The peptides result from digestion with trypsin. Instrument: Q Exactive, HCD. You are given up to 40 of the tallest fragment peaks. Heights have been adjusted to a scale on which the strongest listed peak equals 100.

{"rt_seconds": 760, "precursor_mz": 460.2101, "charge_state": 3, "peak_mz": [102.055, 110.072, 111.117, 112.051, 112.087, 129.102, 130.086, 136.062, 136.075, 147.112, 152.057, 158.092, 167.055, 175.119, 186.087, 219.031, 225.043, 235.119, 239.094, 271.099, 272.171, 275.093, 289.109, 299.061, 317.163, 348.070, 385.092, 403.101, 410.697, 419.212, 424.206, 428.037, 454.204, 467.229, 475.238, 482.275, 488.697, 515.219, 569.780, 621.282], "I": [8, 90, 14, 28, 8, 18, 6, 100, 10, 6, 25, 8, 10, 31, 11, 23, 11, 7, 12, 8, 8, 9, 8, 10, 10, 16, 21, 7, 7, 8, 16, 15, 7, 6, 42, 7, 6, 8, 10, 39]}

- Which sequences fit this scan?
  HCGRTYEEVER
Confidence: high

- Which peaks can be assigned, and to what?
  110.072 imm(H), 621.282 y10++, 175.119 y1, 136.075 imm(Y), 569.780 y9++, 158.092 y1-NH3, 112.087 imm(R-NH3), 102.055 imm(E), 454.204 b4, 488.697 b8++

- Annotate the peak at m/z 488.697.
  The annotation at m/z 488.697 is b8++, which stands for the first 8 residues (HCGRTYEE), charge 2+.